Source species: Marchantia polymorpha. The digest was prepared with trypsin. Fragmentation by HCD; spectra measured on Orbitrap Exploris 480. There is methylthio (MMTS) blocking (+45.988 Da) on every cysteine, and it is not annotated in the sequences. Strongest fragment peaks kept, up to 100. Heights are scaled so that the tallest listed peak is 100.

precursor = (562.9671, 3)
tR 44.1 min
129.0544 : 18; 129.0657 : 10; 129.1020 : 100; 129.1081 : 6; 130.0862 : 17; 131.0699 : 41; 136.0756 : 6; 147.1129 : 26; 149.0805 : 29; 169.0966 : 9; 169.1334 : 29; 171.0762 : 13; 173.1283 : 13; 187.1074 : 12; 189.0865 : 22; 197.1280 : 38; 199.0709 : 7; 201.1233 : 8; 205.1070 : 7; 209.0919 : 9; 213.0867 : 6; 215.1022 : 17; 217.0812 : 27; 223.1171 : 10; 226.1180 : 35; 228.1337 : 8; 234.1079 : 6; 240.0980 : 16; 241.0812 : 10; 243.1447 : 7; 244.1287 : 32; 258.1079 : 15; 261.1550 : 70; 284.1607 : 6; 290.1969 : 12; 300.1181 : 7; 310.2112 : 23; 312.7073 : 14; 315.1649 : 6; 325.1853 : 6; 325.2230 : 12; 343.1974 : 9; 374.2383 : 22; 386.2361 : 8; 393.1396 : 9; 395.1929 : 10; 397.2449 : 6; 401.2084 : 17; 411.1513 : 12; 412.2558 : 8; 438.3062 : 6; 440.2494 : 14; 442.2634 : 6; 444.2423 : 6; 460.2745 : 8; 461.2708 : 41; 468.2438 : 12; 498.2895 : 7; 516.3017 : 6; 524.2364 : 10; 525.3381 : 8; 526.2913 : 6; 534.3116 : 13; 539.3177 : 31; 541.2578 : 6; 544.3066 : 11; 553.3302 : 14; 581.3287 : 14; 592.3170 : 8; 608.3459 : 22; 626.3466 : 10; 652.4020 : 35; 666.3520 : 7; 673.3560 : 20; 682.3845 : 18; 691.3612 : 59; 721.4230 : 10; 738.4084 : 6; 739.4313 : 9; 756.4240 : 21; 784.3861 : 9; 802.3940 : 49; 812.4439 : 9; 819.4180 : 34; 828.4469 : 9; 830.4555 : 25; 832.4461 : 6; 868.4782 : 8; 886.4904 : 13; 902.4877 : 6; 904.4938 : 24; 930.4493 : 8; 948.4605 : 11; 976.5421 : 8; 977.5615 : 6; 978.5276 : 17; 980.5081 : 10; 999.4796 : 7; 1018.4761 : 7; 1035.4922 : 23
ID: VDKPVISEQETSINK
P(correct): 0.99
Other contenders: -
Error: -2.4 ppm | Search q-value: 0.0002 | Measured neutral mass: 1685.879 Da | Stretches of unproven order: V1-D2, E10-T11
Peaks accounted for: [(129.1020, "y1-H2O"), (130.0862, "y1-NH3"), (147.1129, "y1"), (187.1074, "a2"), (215.1022, "b2"), (243.1447, "y2-H2O"), (244.1287, "y2-NH3"), (261.1550, "y2"), (310.2112, "internal-PVI"), (315.1649, "internal-SIN"), (325.1853, "b3-H2O"), (325.2230, "internal-KPV"), (343.1974, "b3"), (374.2383, "y3"), (397.2449, "internal-PVIS"), (401.2084, "y7-H2O 2+"), (412.2558, "a4"), (438.3062, "internal-KPVI"), (440.2494, "b4"), (444.2423, "y4-NH3"), (461.2708, "y4"), (539.3177, "b5"), (544.3066, "y5-H2O"), (652.4020, "b6"), (673.3560, "y6-H2O"), (691.3612, "y6"), (721.4230, "b7-H2O"), (739.4313, "b7"), (802.3940, "y7-NH3"), (819.4180, "y7"), (868.4782, "b8"), (930.4493, "y8-H2O"), (948.4605, "y8"), (978.5276, "b9-H2O"), (1035.4922, "y9")]